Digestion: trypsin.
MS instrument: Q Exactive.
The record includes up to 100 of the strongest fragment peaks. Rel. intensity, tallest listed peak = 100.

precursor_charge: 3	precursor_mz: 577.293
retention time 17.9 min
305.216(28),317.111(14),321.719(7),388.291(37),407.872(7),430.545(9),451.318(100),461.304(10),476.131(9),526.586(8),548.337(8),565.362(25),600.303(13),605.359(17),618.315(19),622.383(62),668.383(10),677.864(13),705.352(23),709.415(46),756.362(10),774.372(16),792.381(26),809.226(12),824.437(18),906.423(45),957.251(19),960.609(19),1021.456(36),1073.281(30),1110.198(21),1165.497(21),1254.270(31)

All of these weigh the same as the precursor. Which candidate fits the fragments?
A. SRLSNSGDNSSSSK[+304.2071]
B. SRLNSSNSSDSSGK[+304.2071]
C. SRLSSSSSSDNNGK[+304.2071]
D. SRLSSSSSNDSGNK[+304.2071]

Option: D; peptide: SRLSSSSSNDSGNK[+304.2071].

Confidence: near certain
Fragment assignments:
m/z 451.318: y1
m/z 565.362: y2
m/z 622.383: y3
m/z 709.415: y4
m/z 824.437: y5
m/z 618.315: b6
m/z 705.352: b7
m/z 792.381: b8
m/z 906.423: b9
m/z 1021.456: b10
m/z 1165.497: b12
m/z 548.337: y2-NH3
m/z 605.359: y3-NH3
m/z 774.372: b8-H2O
m/z 305.216: intact tag